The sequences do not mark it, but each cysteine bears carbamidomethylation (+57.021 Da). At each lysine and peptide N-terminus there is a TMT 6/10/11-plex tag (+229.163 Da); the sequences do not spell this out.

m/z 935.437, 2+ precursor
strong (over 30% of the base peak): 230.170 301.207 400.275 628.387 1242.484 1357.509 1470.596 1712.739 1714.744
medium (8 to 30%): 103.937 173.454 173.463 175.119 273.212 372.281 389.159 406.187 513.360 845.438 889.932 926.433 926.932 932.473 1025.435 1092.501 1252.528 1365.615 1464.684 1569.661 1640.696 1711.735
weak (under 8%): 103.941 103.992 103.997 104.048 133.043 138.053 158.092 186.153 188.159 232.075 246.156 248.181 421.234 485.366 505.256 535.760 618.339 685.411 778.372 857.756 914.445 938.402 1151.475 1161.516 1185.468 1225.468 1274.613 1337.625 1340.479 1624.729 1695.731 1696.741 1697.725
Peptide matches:
  AVLDGCSCCLVCAR	firm
Formula: C71[13C]4H129N22[15N]O24S4 | Bond coverage: 13 of 13 | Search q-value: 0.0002 | Source protein: CCN family member 3 (CCN3, P48745) | Position in protein: 56-69 | Taxon: Homo sapiens
Ion assignments:
C(cam) immonium 133.04
y(1)-NH3 158.09
y(1) 175.12
intact tag 230.17
CA internal 232.08
y(2) 246.16
a(1) 273.21
b(1) 301.21
a(2) 372.28
y(3)-NH3 389.16
b(2) 400.28
y(3) 406.19
a(3) 485.37
y(4) 505.26
b(3) 513.36
y(5) 618.34
b(4) 628.39
b(5) 685.41
y(6) 778.37
b(6) 845.44
precursor-H2O²⁺ 926.43
precursor-H2O²⁺ M+1 926.93
b(7) 932.47
y(7) 938.40
y(8) 1025.44
b(8) 1092.50
y(9) 1185.47
y(10)-NH3 1225.47
y(10) 1242.48
b(9) 1252.53
a(10) 1337.63
y(11)-NH3 1340.48
y(11) 1357.51
b(10) 1365.62
b(11) 1464.68
y(12) 1470.60
y(13) 1569.66
b(12) 1624.73

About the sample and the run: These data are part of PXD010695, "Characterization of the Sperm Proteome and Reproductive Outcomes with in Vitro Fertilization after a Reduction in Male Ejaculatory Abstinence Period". The specimen is from Homo sapiens. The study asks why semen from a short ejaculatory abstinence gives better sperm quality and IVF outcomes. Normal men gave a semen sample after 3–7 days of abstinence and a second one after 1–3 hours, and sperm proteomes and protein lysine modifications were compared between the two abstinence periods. Experimental condition: material: sperm from semen; clinical group: normal. The enzyme used for digestion was trypsin. Recorded with HCD fragmentation (instrument: Orbitrap Fusion).